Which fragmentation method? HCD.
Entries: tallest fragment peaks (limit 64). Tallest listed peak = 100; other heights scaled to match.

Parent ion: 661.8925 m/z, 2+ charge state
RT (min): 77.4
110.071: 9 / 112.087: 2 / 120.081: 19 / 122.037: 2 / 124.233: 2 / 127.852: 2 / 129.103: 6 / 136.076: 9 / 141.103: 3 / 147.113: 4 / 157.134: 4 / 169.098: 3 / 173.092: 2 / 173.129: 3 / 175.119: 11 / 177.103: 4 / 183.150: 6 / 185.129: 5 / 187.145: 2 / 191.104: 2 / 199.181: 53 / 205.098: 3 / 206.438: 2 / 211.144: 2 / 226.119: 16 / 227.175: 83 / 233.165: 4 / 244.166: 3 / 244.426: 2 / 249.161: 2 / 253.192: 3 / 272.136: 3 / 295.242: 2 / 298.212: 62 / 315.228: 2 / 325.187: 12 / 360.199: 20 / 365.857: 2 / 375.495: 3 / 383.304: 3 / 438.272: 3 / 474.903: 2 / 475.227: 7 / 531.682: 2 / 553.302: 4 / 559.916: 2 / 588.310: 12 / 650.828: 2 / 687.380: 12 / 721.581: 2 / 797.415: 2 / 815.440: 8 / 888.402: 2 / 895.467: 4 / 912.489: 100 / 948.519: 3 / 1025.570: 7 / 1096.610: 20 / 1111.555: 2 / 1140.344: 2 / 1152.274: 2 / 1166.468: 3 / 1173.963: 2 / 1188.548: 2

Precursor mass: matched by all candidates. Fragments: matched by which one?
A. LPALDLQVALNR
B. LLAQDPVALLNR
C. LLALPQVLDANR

C
A count of matched b and y ions gives 2 for A, 5 for B and 11 for C.

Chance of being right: 99%
Marked peaks: Imm-R-NH3 (112.087), int(LA-CO) (157.134), y1 (175.119), int(LP-CO) (183.150), int(LA) (185.129), a2 (199.181), int(LP) (211.144), int(PQ) (226.119), b2 (227.175), y2-NH3 (272.136), b3 (298.212), int(PQV) (325.187), y3 (360.199), int(LPQV) (438.272), y4 (475.227), int(PQVLD) (553.302), y5 (588.310), y6 (687.380), y7 (815.440), y8-NH3 (895.467), y8 (912.489), y9 (1025.570), y10 (1096.610)